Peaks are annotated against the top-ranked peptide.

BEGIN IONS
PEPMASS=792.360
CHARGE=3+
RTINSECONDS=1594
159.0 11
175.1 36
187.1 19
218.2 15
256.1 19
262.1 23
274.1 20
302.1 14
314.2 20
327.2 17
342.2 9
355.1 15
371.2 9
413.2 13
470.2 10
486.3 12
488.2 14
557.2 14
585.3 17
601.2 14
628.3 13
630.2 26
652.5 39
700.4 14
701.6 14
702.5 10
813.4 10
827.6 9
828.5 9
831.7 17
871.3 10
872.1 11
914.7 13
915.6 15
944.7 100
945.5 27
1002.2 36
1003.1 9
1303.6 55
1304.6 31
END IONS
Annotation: 218.2 y2, 1303.6 y13, 652.5 y13(2+), 831.7 y16(2+), 944.7 y18(2+), 630.2 y18(3+), 1002.2 y19(2+), 187.1 b2, 274.1 b3, 488.2 b5, 256.1 b3-H2O, 355.1 b4-H2O, 470.2 b5-H2O, 827.6 b16-H2O(2+), 159.0 a2, 557.2 a6, 585.3 b6 or b11(2+), 701.6 y20(3+) or y14(2+), 1304.6 y13 iso1
Assignment: ADSVDPEMQVPENTASKGEGDAK (90%)
Elemental formula: C96H155N27O41S
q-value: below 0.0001
Protein match: Nuclear receptor corepressor 1 (Ncor1, Q60974)
Residues: 834-856
Taxon: Mus musculus
Order not shown by the fragments: A1-D2, P6-E7, M8-V10, P11-D21, A22-K23

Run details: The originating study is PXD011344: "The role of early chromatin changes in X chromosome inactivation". The specimen is from Mus musculus. Sample conditions: strain: TX1072 female embryonic stem cell line or derived clone; material: embryonic stem cell nuclear extract; extract: anti-FLAG immunoprecipitation, on-bead digest. The proteins were cleaved with trypsin. Instrument used: Orbitrap Fusion. Fragmentation used: HCD. Fragment masses are of low resolution, good to about 0.5 m/z.